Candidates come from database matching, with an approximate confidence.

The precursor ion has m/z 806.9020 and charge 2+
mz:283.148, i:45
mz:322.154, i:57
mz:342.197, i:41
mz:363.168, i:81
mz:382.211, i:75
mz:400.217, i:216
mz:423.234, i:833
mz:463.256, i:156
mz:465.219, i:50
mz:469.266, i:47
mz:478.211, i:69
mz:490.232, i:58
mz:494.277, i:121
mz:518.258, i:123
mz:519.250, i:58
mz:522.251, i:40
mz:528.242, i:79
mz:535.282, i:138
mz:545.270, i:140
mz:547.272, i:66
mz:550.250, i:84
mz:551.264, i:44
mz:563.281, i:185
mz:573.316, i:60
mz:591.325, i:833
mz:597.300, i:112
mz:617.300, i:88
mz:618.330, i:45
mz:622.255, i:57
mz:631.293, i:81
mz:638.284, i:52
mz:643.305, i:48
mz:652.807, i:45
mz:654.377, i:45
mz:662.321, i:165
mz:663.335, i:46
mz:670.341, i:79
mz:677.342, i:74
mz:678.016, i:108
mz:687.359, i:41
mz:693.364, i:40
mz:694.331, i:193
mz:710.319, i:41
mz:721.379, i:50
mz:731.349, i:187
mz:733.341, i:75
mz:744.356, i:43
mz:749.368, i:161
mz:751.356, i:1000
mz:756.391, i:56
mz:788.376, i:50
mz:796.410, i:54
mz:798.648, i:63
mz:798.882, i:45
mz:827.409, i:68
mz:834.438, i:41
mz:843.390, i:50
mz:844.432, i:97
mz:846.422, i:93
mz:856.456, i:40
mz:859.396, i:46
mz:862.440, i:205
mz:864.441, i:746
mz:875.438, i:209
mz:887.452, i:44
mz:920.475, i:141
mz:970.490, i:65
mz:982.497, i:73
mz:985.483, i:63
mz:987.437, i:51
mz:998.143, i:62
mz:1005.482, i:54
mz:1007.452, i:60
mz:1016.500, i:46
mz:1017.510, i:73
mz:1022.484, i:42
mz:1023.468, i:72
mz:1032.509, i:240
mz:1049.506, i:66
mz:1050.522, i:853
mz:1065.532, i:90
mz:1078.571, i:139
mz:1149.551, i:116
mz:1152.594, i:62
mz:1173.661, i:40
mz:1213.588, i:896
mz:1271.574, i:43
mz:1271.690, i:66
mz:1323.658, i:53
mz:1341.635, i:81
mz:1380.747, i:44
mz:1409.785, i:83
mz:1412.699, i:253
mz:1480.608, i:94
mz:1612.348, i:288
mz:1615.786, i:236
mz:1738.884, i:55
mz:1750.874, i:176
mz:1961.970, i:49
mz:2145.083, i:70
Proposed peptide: SIAQYWLGCPAPGHL
Chance of being right: 99%
Next best: nothing close
PTMs: none
Explained intensity: 54%
Bond coverage: 10 of 14
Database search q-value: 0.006
Observed mass: 1611.789 Da
Fragment matches: 363.168 (internal AQY) | 382.211 (b4-18) | 400.217 (b4) | 423.234 (y4) | 478.211 (internal QYW) | 494.277 (y5) | 545.270 (b5-18) | 563.281 (b5) | 591.325 (y6) | 694.331 (y7) | 731.349 (b6-18) | 749.368 (b6) | 751.356 (y8) | 844.432 (b7-18) | 862.440 (b7) | 864.441 (y9) | 1022.484 (b9) | 1050.522 (y10) | 1213.588 (y11) | 1341.635 (y12) | 1412.699 (y13)

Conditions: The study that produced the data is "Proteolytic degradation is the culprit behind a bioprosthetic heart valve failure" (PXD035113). Sample: Homo sapiens. Digest: trypsin. Tandem mass spectra were obtained on maXis.